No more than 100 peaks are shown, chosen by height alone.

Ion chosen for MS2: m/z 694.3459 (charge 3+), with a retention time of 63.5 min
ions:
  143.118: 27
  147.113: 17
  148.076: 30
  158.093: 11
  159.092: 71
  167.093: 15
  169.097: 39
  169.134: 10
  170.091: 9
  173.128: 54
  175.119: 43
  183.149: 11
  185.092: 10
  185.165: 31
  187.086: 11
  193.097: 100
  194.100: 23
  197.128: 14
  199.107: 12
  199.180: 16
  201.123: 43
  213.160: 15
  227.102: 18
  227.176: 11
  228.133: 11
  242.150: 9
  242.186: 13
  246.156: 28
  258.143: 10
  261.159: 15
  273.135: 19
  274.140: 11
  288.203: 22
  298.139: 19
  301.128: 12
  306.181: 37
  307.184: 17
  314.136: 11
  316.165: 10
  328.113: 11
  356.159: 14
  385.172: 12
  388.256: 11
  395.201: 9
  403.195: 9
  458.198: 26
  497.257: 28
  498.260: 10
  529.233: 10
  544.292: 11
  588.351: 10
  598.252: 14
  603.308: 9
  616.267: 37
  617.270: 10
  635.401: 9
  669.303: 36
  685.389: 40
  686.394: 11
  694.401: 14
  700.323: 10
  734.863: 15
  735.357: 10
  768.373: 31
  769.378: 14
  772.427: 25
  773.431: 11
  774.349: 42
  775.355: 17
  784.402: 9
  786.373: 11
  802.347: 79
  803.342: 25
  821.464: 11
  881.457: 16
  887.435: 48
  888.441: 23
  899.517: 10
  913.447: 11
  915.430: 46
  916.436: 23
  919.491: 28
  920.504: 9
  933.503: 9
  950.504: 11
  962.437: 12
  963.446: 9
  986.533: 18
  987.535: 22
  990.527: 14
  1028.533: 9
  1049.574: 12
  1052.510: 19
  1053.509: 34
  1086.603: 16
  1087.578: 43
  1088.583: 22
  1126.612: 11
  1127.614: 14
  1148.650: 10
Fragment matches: 175.119 = y1 | 497.257 = y4 | 669.303 = y6 | 768.373 = y7 | 881.457 = y8 | 1028.533 = y9 | 734.863 = y13^2+ | 201.123 = b2 | 1053.509 = b10 | 158.093 = y1-NH3 | 173.128 = a2 | 498.260 = y4 isotope | 769.378 = y7 isotope
Suggested sequence: SLVPESPN[+0.9840]DLFIVGDGHQR
Probability: 0.85
Alternatives: n/a
Elemental formula: C91H141N25O31
Precursor mass error: -3.2 ppm
Backbone bonds with an ion: 8 of 18
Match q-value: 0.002
Protein: DNA 3'-5' helicase (ECs_5264, A0A0H3JRX8)
Taxon: Escherichia coli
Neutral mass: 2080.016 Da

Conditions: The sample was sourced from Escherichia coli. The peptides come from proteins digested with trypsin. The fragmentation method was HCD, and the measurements were made on Q Exactive.